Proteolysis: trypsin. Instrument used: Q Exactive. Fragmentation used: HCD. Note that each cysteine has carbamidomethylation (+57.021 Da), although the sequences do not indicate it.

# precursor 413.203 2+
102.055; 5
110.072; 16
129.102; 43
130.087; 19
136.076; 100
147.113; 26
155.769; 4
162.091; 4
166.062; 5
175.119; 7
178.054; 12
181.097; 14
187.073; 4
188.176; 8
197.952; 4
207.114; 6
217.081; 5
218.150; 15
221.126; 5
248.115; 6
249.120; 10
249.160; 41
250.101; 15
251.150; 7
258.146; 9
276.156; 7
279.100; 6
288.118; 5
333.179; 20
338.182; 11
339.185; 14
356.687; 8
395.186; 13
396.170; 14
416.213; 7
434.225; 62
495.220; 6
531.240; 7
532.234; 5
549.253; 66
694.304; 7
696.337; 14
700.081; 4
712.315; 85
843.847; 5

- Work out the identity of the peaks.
  * 147.113 = y1
* 276.156 = y2
* 333.179 = y3
* 434.225 = y4
* 549.253 = y5
* 712.315 = y6
* 129.102 = y1-H2O
* 130.087 = y1-NH3
* 258.146 = y2-H2O
* 416.213 = y4-H2O
* 531.240 = y5-H2O
* 694.304 = y6-H2O
* 249.160 = a2
* 187.073 = internal-GE
* 217.081 = internal-DT
* 279.100 = internal-YD
* 288.118 = internal-TGE
* 102.055 = imm. E
* 136.076 = imm. Y

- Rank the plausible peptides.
  IYDTGEK (confident)

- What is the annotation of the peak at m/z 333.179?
  The identity of the m/z 333.179 peak is y3: the last 3 residues (GEK), charge 1+.